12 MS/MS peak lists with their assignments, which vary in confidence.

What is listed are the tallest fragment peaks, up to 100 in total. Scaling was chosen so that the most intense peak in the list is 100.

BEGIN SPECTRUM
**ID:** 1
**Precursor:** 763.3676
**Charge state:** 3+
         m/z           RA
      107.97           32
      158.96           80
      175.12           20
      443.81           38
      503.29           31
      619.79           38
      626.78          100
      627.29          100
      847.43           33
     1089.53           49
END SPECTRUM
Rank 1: ERQPSSQQ[+0.9840]GTVGGQSQESQLR
Assignment confidence: unlikely, 20%
Competing matches: ERQ[+0.9840]PSSQQGTVGGQSQESQLR [unlikely, 20%]; ERQPSSQ[+0.9840]QGTVGGQSQESQLR [unlikely, 20%]
Assigned peaks for the first candidate: 1089.53 (y10) | 619.79 (b12-18^2) | 847.43 (y7) | 503.29 (y4) | 175.12 (y1)

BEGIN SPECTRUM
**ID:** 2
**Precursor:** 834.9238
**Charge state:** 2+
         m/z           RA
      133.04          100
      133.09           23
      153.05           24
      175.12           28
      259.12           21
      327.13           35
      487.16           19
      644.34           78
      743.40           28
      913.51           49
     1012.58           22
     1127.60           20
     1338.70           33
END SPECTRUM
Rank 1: GIC[+57.0215]PNDVAVVPISGN[+0.9840]R
Assignment confidence: probable, 85%
Competing matches: n/a
Assigned peaks: 133.04 (immonium C(cam)) | 644.34 (y6) | 913.51 (y9) | 327.13 (int PND) | 1338.70 (y13) | 743.40 (y7) | 175.12 (y1) | 1012.58 (y10) | 1127.60 (y11) | 487.16 (int C[+57.0215]PND)

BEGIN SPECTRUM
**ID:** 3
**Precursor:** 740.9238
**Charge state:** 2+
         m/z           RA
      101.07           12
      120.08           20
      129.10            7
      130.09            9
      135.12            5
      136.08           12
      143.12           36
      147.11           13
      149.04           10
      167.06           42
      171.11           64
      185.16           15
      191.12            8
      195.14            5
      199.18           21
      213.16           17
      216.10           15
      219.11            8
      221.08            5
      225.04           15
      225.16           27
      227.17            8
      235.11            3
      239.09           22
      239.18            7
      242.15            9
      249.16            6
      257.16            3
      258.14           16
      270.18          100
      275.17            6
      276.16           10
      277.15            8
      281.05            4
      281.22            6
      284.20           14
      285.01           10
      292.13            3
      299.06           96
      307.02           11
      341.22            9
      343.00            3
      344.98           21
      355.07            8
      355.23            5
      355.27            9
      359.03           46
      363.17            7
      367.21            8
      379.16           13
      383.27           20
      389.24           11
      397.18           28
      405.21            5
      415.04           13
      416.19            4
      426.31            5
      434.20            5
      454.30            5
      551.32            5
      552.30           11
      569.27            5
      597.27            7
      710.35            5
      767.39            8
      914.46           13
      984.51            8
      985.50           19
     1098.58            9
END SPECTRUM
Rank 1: GLVLIAFSQYLQ[+0.9840]K
Assignment confidence: likely, 70%
Competing matches: GLVLIAFSQ[+0.9840]YLQK [unlikely, 20%]
Too few site-determining ions to place the modification firmly.
Assigned peaks for the first candidate: 270.18 (b3) | 171.11 (b2) | 143.12 (a2) | 120.08 (immonium F) | 383.27 (b4) | 985.50 (y8) | 258.14 (y2-18) | 147.11 (y1) | 914.46 (y7) | 379.16 (int SQY) | 136.08 (immonium Y) | 101.07 (immonium Q) | 389.24 (y3) | 552.30 (y4) | 276.16 (y2) | 355.27 (a4) | 1098.58 (y9) | 130.09 (y1-17) | 767.39 (y6) | 129.10 (y1-18) | 363.17 (int FSQ) | 405.21 (int QYL) | 434.20 (int AFSQ)

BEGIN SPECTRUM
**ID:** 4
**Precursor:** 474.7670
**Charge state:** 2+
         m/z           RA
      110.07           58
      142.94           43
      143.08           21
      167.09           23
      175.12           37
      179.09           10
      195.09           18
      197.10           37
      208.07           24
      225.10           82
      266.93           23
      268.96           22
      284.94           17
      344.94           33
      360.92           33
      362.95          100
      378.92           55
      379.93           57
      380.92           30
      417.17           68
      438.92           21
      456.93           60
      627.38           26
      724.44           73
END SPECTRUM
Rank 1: SHPPLLER
Assignment confidence: likely, 75%
Competing matches: n/a
Assigned peaks: 225.10 (b2) | 724.44 (y6) | 110.07 (immonium H) | 197.10 (a2) | 175.12 (y1) | 627.38 (y5)

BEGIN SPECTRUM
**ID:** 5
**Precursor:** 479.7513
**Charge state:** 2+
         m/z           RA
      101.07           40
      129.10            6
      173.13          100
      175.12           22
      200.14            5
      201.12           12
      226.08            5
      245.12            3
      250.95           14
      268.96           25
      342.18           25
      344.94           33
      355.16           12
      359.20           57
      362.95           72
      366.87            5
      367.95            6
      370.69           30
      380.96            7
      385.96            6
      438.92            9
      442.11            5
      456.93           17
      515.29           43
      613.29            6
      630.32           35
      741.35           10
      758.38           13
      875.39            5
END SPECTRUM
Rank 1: SLQDGVPSR
Assignment confidence: confident, 99%
Competing matches: n/a
Assigned peaks: 173.13 (a2) | 359.20 (y3) | 515.29 (y5) | 101.07 (immonium Q) | 630.32 (y6) | 370.69 (y7-18^2) | 342.18 (y3-17) | 175.12 (y1) | 758.38 (y7) | 201.12 (b2) | 741.35 (y7-17) | 613.29 (y6-17) | 245.12 (y2-17)

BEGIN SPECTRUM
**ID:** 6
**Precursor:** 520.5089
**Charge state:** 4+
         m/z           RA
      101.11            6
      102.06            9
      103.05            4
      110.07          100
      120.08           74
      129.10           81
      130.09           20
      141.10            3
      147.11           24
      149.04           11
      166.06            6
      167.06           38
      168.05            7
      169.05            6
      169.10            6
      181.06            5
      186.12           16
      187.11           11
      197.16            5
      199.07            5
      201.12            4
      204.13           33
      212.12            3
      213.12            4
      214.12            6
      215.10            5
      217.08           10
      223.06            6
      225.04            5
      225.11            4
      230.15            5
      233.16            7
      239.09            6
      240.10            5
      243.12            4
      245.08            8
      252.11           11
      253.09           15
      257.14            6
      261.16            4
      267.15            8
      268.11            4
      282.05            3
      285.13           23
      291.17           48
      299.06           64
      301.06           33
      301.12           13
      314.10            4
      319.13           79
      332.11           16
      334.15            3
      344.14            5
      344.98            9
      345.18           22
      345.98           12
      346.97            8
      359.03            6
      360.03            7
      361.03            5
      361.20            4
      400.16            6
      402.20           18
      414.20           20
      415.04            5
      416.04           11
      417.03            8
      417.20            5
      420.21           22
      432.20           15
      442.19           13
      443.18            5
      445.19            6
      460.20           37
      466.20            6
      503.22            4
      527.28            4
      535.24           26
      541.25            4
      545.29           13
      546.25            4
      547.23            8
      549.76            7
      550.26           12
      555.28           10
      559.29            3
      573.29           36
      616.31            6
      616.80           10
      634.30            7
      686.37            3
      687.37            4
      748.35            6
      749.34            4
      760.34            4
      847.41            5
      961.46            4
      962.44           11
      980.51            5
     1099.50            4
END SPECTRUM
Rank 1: KTDDIIFFHN[+0.9840]VNVDESGK
Assignment confidence: likely, 75%
Competing matches: KTDDIIFFHNVNVDESGK with an M+1 precursor [unlikely, 20%]
The extra dalton could be deamidation or an isotope peak.
Assigned peaks for the first candidate: 110.07 (immonium H) | 129.10 (y1-18) | 120.08 (immonium F) | 291.17 (y3) | 460.20 (b4) | 573.29 (b5) | 204.13 (y2) | 535.24 (y5) | 147.11 (y1) | 285.13 (int FH) | 345.18 (b3) | 420.21 (y4) | 130.09 (y1-17) | 402.20 (y4-18) | 186.12 (y2-18) | 332.11 (int TDD) | 432.20 (int FFH) | 253.09 (int HN[+0.9840]) | 545.29 (a5) | 442.19 (b4-18) | 550.26 (y10^2) | 962.44 (y9) | 187.11 (y2-17) | 555.28 (b5-18) | 616.80 (b10^2) | 217.08 (int TD) | 102.06 (immonium E) | 245.08 (int DE) | 547.23 (int FFHN[+0.9840]) | 634.30 (y6) | 233.16 (int IF-28) | 748.35 (y7) | 214.12 (int VN) | 466.20 (int HN[+0.9840]VN) | 257.14 (int FH-28) | 445.19 (int TDDI) | 101.11 (a1) | 400.16 (int FHN[+0.9840]) | 215.10 (int N[+0.9840]V) | 847.41 (y8) | 230.15 (b2) | 344.14 (int DDI) | 980.51 (b8) | 443.18 (b4-17) | 199.07 (int TD-18) | 314.10 (int TDD-18) | 261.16 (int IF) | 541.25 (y10-18^2) | 213.12 (b2-17) | 1099.50 (y10) | 559.29 (b9^2) | 686.37 (b6)

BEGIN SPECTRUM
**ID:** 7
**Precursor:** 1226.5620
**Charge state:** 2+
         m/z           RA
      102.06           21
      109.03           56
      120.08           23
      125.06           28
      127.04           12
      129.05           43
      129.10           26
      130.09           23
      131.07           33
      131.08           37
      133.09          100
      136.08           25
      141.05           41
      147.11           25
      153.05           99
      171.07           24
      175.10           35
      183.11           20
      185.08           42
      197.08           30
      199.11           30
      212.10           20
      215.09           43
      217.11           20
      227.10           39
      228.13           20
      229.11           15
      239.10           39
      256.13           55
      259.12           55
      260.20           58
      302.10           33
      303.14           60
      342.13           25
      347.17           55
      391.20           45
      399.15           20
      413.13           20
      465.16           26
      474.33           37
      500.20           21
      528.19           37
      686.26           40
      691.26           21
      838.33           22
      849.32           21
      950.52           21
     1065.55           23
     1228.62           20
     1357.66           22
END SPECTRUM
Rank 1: [+57.0215]-TPEDGEYFVEYDGGNTFTILK
Assignment confidence: possible, 55%
Competing matches: TPED[+57.0215]GEYFVEYDGGNTFTILK [unlikely, 10%]; TPE[+57.0215]DGEYFVEYDGGNTFTILK [unlikely, 5%]
Too few site-determining ions to place the modification firmly.
Assigned peaks for the first candidate: 260.20 (y2) | 256.13 (b2) | 686.26 (b6) | 474.33 (y4) | 131.08 (a1) | 528.19 (int PEDGE) | 302.10 (int EDG) | 465.16 (int DGEY) | 129.10 (y1-18) | 147.11 (y1) | 136.08 (immonium Y) | 342.13 (int PED) | 1065.55 (y10) | 130.09 (y1-17) | 120.08 (immonium F) | 1357.66 (y12) | 500.20 (b4) | 102.06 (immonium E) | 849.32 (b7) | 691.26 (int PEDGEY) | 950.52 (y9) | 1228.62 (y11) | 399.15 (int PEDG) | 228.13 (a2)

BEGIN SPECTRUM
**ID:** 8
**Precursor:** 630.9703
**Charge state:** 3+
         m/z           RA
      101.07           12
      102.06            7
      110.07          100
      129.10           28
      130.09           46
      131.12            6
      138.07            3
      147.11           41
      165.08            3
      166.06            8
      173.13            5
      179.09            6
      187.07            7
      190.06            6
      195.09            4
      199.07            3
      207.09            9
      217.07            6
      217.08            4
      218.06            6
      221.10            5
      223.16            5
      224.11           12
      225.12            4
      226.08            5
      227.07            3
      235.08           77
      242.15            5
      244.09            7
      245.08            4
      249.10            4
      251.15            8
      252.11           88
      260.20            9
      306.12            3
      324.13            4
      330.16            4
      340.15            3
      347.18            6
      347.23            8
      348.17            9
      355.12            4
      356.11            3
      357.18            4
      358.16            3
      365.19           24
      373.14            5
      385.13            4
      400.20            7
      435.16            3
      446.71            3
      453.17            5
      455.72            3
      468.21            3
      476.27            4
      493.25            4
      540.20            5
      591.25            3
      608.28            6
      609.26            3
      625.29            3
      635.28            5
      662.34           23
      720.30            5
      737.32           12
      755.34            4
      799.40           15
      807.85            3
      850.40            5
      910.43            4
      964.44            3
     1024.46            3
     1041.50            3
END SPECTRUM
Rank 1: NHLQDQ[+0.9840]LNQHGEESIK
Assignment confidence: probable, 95%
Competing matches: n/a
Assigned peaks: 110.07 (immonium H) | 252.11 (b2) | 235.08 (b2-17) | 130.09 (y1-17) | 147.11 (y1) | 129.10 (y1-18) | 365.19 (b3) | 662.34 (y6) | 799.40 (y7) | 101.07 (immonium Q) | 737.32 (b6) | 224.11 (a2) | 348.17 (b3-17) | 260.20 (y2) | 251.15 (int HL) | 347.23 (y3) | 187.07 (int GE) | 102.06 (immonium E) | 244.09 (int QD) | 400.20 (y7^2) | 347.18 (b3-18) | 608.28 (b5) | 453.17 (int HGEE) | 223.16 (int HL-28) | 720.30 (b6-17) | 373.14 (int QDQ[+0.9840]) | 635.28 (b11-17^2) | 242.15 (int LQ) | 850.40 (b7) | 217.08 (int ES) | 195.09 (int HG) | 357.18 (int LQD) | 476.27 (y4) | 755.34 (y13-17^2) | 245.08 (int DQ[+0.9840]) | 910.43 (y8-17) | 324.13 (int HGE) | 493.25 (b4) | 306.12 (int HGE-18) | 1041.50 (y9) | 625.29 (precursor-17^3) | 591.25 (b5-17) | 199.07 (int ES-18) | 455.72 (y8-17^2) | 807.85 (b14-17^2) | 1024.46 (y9-17) | 964.44 (b8) | 358.16 (int DQ[+0.9840]L)

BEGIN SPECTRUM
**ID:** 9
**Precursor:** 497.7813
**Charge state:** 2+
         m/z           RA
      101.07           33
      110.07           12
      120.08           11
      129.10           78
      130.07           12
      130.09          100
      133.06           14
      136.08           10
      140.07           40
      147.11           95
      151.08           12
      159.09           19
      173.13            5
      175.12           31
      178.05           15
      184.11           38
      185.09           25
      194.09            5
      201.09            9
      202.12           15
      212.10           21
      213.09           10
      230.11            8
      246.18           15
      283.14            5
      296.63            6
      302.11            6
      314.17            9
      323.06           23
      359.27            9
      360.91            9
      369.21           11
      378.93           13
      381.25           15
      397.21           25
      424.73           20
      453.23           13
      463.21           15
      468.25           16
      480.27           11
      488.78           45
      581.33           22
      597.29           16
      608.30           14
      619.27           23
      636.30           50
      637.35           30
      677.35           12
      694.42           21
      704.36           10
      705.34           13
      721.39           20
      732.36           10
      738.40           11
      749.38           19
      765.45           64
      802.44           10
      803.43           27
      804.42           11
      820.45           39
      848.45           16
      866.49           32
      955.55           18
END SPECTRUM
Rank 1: QTALAELVK plus a sodium ion in place of a proton (+21.982 Da), site not determined
Assignment confidence: probable, 90%
Competing matches: n/a
Assigned peaks: 130.09 (y1-17) | 147.11 (y1) | 129.10 (y1-18) | 765.45 (y7) | 636.30 (b6) | 488.78 (precursor-18^2) | 820.45 (a8) | 101.07 (a1) | 866.49 (y8) | 397.21 (b4-17) | 619.27 (b6-17) | 581.33 (y5) | 694.42 (y6) | 212.10 (b2-18) | 721.39 (a7) | 749.38 (b7) | 848.45 (b8) | 468.25 (b5-17) | 246.18 (y2) | 202.12 (a2) | 608.30 (a6) | 732.36 (b7-17) | 213.09 (b2-17) | 359.27 (y3) | 230.11 (b2) | 283.14 (b3-18)

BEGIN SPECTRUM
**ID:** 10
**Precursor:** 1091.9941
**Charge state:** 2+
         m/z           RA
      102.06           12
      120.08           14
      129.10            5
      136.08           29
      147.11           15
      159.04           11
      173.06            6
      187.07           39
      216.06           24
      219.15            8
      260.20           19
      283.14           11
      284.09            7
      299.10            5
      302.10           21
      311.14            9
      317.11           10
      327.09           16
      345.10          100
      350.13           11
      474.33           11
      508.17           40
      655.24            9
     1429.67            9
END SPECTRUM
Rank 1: [+43.0058]-DGEYFVEYDGENTFTILK
Assignment confidence: probable, 90%
Competing matches: n/a
Assigned peaks: 345.10 (b3) | 508.17 (b4) | 187.07 (int GE) | 136.08 (immonium Y) | 216.06 (b2) | 302.10 (int DGE) | 260.20 (y2) | 327.09 (b3-18) | 147.11 (y1) | 120.08 (immonium F) | 102.06 (immonium E) | 474.33 (y4) | 350.13 (int GEY) | 159.04 (b1) | 283.14 (int YF-28) | 317.11 (a3) | 1429.67 (y12) | 655.24 (b5) | 311.14 (int YF) | 284.09 (int DGE-18) | 173.06 (int DG) | 129.10 (y1-18)

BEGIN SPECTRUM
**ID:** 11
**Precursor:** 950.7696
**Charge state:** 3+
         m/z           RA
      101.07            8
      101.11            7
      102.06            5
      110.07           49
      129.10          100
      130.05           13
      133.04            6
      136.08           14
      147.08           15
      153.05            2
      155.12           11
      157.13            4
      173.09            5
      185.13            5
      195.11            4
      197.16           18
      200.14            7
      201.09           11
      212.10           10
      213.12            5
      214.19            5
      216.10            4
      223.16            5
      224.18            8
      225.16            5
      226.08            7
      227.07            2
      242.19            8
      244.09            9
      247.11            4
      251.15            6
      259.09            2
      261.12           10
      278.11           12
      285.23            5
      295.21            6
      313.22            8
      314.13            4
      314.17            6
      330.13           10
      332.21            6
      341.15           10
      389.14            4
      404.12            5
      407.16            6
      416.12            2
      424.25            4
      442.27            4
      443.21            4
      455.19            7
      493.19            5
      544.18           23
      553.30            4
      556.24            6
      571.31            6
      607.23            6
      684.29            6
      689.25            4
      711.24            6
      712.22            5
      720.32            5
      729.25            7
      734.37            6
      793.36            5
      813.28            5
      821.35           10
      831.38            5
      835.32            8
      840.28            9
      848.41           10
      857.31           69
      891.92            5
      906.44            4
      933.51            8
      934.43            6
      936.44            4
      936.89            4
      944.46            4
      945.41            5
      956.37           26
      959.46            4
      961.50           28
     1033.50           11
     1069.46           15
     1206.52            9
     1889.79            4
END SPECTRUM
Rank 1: KLAEEYNIPNENTQHLVPTDTC[+57.0215]NQ with a sodium ion in place of a proton (+21.982 Da); the site is not settled
Assignment confidence: probable, 90%
Competing matches: n/a
Assigned peaks: 857.31 (y7) | 110.07 (immonium H) | 961.50 (b8) | 956.37 (y8) | 1069.46 (y9) | 147.08 (y1) | 136.08 (immonium Y) | 130.05 (y1-17) | 278.11 (int YN) | 201.09 (int AE) | 848.41 (b7) | 261.12 (y2) | 330.13 (int AEE) | 341.15 (int PNE) | 212.10 (int PN) | 840.28 (y7-17) | 1206.52 (y10) | 244.09 (y2-17) | 101.07 (immonium Q) | 933.51 (a8) | 313.22 (b3) | 224.18 (b2-18) | 242.19 (b2) | 101.11 (a1) | 455.19 (int PNEN) | 571.31 (b5) | 251.15 (int HL) | 133.04 (immonium C(cam)) | 295.21 (b3-18) | 556.24 (int PNENT) | 734.37 (b6) | 684.29 (int PNENTQ) | 407.16 (int EYN) | 314.17 (int LAE) | 711.24 (int PTD[+21.9819]TC[+57.0215]N) | 185.13 (int LA) | 173.09 (int AE-28) | 214.19 (a2) | 945.41 (y16^2) | 213.12 (b4-17^2) | 225.16 (b2-17) | 404.12 (y3-17) | 493.19 (int AEEY) | 831.38 (b7-17) | 285.23 (a3) | 223.16 (int HL-28) | 102.06 (immonium E) | 442.27 (b4) | 424.25 (b4-18) | 936.89 (y16-17^2) | 1889.79 (y16) | 443.21 (int LAEE) | 216.10 (int NT) | 553.30 (b5-18) | 389.14 (int EYN-18) | 157.13 (int LA-28) | 259.09 (int EE)

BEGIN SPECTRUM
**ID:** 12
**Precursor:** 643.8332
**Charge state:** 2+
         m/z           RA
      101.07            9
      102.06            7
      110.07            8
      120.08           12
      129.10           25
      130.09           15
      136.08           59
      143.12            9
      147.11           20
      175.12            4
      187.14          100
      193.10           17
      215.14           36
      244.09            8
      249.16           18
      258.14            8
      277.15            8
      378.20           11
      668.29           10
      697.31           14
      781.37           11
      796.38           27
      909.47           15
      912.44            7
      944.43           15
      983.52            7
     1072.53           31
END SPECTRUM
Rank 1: TLYIVADNVEK with a sodium ion in place of a proton (+21.982 Da) (unlocalised)
Assignment confidence: probable, 90%
Competing matches: n/a
Assigned peaks: 187.14 (a2) | 136.08 (immonium Y) | 215.14 (b2) | 1072.53 (y9) | 796.38 (y7) | 129.10 (y1-18) | 147.11 (y1) | 249.16 (int LY-28) | 909.47 (y8) | 130.09 (y1-17) | 697.31 (y6) | 378.20 (b3) | 277.15 (int LY) | 258.14 (y2-18) | 102.06 (immonium E) | 912.44 (b8)

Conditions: Species: Rattus norvegicus. The proteins underwent trypsin digestion.